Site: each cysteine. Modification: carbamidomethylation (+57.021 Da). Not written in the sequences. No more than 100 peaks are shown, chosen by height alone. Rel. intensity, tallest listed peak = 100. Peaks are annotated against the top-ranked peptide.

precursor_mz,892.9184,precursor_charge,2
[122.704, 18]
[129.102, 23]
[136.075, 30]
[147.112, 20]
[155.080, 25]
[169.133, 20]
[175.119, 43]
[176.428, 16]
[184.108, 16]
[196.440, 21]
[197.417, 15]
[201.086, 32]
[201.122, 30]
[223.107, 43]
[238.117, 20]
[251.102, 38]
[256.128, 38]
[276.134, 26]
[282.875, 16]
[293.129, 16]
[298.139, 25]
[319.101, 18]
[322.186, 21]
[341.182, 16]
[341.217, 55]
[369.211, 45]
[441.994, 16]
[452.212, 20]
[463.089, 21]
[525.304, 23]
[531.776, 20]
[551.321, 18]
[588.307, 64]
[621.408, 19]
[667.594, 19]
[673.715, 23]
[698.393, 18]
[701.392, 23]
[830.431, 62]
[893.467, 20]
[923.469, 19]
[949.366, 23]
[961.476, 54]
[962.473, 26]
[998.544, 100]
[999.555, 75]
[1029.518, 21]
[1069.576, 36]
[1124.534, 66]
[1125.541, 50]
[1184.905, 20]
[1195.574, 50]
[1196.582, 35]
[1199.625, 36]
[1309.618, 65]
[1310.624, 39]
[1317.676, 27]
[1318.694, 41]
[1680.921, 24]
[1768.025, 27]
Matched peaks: 175.119 [y1+] | 588.307 [y6+] | 701.392 [y7+] | 830.431 [y8+] | 961.476 [y9+] | 1124.534 [y10+] | 1195.574 [y11+] | 1309.618 [y12+] | 201.086 [b2+] | 341.217 [int LGGL] | 136.075 [Y immonium] | 962.473 [y9+ isotope] | 1125.541 [y10+ isotope] | 1196.582 [y11+ isotope] | 1310.624 [y12+ isotope]
Candidate: EAFQNAYMELGGLGER (99%)
PTMs: none; Calculated mass: 1783.8199 Da; Explained intensity: 37%; Measured neutral mass: 1783.822 Da; Order taken from the database: E1-A2, F3-Q4, G11-E15

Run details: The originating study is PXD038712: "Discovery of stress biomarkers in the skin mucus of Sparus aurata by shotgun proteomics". Organism: Sparus aurata. Experimental condition: material: skin mucus; treatment: hypoxia. Peptides were generated by digestion with trypsin. Instrument used: Q Exactive.